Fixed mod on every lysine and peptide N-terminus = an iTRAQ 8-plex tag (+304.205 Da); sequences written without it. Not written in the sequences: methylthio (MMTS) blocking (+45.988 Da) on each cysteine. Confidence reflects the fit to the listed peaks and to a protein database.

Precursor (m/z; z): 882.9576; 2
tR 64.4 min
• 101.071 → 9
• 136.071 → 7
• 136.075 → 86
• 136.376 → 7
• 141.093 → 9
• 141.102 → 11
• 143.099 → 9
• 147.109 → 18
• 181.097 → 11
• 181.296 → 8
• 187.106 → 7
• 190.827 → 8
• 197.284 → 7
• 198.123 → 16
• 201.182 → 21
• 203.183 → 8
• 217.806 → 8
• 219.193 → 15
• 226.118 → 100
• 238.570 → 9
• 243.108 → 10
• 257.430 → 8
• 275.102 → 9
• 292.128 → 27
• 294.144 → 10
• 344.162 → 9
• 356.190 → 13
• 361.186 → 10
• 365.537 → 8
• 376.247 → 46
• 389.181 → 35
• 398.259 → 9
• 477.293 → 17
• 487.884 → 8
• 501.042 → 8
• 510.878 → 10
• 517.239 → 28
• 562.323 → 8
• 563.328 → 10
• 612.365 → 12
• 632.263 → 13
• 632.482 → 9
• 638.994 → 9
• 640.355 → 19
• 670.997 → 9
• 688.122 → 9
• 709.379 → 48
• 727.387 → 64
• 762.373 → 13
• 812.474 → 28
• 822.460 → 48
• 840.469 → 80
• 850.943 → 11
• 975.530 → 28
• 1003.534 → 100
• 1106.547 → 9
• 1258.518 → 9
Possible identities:
  ATYSLYPQYQNL (0.99)
Mods: only the fixed ones
Precursor mass error: -1.7 ppm
Share of listed intensity explained: 68%
Stretches of unproven order: P7-L12
Interpreted peaks:
• 101.071 → 9 <immonium Q>
• 136.071 → 7 <unknown>
• 136.075 → 86 <immonium Y>
• 136.376 → 7 <unknown>
• 141.093 → 9 <unknown>
• 141.102 → 11 <unknown>
• 143.099 → 9 <unknown>
• 147.109 → 18 <unknown>
• 181.097 → 11 <unknown>
• 181.296 → 8 <unknown>
• 187.106 → 7 <unknown>
• 190.827 → 8 <unknown>
• 197.284 → 7 <unknown>
• 198.123 → 16 <int PQ-28>
• 201.182 → 21 <unknown>
• 203.183 → 8 <unknown>
• 217.806 → 8 <unknown>
• 219.193 → 15 <unknown>
• 226.118 → 100 <int PQ>
• 238.570 → 9 <unknown>
• 243.108 → 10 <int QN>
• 257.430 → 8 <unknown>
• 275.102 → 9 <unknown>
• 292.128 → 27 <int QY>
• 294.144 → 10 <unknown>
• 344.162 → 9 <unknown>
• 356.190 → 13 <y3-18>
• 361.186 → 10 <unknown>
• 365.537 → 8 <unknown>
• 376.247 → 46 <b1>
• 389.181 → 35 <int YPQ>
• 398.259 → 9 <unknown>
• 477.293 → 17 <b2>
• 487.884 → 8 <unknown>
• 501.042 → 8 <unknown>
• 510.878 → 10 <unknown>
• 517.239 → 28 <int PQYQ>
• 562.323 → 8 <unknown>
• 563.328 → 10 <unknown>
• 612.365 → 12 <a3>
• 632.263 → 13 <unknown>
• 632.482 → 9 <unknown>
• 638.994 → 9 <unknown>
• 640.355 → 19 <b3>
• 670.997 → 9 <unknown>
• 688.122 → 9 <unknown>
• 709.379 → 48 <b4-18>
• 727.387 → 64 <b4>
• 762.373 → 13 <y6>
• 812.474 → 28 <a5>
• 822.460 → 48 <b5-18>
• 840.469 → 80 <b5>
• 850.943 → 11 <unknown>
• 975.530 → 28 <unknown>
• 1003.534 → 100 <b6>
• 1106.547 → 9 <unknown>
• 1258.518 → 9 <unknown>

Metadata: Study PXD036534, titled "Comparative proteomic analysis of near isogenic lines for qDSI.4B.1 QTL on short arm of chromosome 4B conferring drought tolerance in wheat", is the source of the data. Material from Triticum aestivum was analysed. The sample: strain: near-isogenic line pair qDSI.4B.1-8; material: flag leaf; time: 7 days after anthesis; fraction: 8. Peptides were produced with trypsin as the protease. Instrument | Q Exactive HF.